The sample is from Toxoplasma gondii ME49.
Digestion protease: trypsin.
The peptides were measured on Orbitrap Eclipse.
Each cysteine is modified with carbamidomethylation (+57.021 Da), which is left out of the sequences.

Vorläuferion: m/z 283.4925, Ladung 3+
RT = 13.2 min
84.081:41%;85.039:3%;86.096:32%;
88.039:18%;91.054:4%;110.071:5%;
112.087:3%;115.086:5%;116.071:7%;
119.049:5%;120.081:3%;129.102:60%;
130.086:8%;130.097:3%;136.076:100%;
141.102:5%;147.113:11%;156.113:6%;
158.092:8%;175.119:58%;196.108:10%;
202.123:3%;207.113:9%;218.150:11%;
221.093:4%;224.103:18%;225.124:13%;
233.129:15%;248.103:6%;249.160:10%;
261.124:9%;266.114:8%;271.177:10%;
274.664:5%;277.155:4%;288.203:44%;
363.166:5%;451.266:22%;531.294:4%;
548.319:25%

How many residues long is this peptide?
It has 7 residues.

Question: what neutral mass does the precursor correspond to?
That works out to 847.456 Da: (m/z − 1.00728) × 3.

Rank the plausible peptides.
- DGKPYIR | 95%

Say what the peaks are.
84.081  imm. K-NH3
86.096  imm. L/I
88.039  a1+
112.087  imm. R-NH3
136.076  imm. Y
158.092  y1-NH3+
175.119  y1+
233.129  internal PY-CO
249.160  internal YI-CO
261.124  internal PY
271.177  y2-NH3+
274.664  y4++
277.155  internal YI
288.203  y2+
451.266  y3+
531.294  y4-NH3+
548.319  y4+

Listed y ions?
y1, y2, y3 and y4.

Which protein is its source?
Chaperonin protein BiP (TGME49_311720, A0A125YJG5), residues 133 to 139.

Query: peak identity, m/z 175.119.
m/z 175.119 is labelled y1+, which refers to the last residue (R), charge 1+.